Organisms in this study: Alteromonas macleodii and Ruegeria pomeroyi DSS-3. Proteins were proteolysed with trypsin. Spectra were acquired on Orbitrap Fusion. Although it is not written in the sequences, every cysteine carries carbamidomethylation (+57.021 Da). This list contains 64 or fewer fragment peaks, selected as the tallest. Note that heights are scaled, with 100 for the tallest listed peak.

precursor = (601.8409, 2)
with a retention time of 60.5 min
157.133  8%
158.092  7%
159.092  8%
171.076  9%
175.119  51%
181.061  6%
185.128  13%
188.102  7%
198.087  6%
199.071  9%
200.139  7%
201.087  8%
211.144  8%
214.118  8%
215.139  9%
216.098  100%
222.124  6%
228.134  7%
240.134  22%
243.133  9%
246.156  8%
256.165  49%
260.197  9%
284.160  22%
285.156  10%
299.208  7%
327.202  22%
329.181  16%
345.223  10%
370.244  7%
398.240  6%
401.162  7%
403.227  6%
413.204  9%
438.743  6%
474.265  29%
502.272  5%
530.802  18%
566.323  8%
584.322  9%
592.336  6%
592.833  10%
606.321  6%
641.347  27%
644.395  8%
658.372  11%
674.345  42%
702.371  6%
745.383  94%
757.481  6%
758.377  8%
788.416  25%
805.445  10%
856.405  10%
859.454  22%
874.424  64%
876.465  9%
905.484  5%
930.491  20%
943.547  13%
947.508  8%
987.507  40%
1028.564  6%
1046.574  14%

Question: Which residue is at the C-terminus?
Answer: R = arginine.

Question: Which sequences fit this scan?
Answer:
1. AALAAFGGVNRR (very high)

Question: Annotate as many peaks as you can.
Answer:
175.12	y1
658.37	y6
805.45	y7
403.23	y7++
438.74	y8++
947.51	y9
474.27	y9++
530.80	y10++
566.32	y11++
256.17	b3
327.20	b4
398.24	b5
1028.56	b11
158.09	y1-NH3
788.42	y7-NH3
859.45	y8-NH3
930.49	y9-NH3
584.32	b7-H2O
641.35	b8-H2O
299.21	a4
370.24	a5
592.83	prec-H2O++
214.12	int(GGV)
Likely also present: TNLEAAEEVAR, charge 2, m/z 601.80; its peaks: b2 216.10, y2 246.16, b3 329.18, y3 345.22, y6 674.35, y7 745.38, y8 874.42, y9 987.51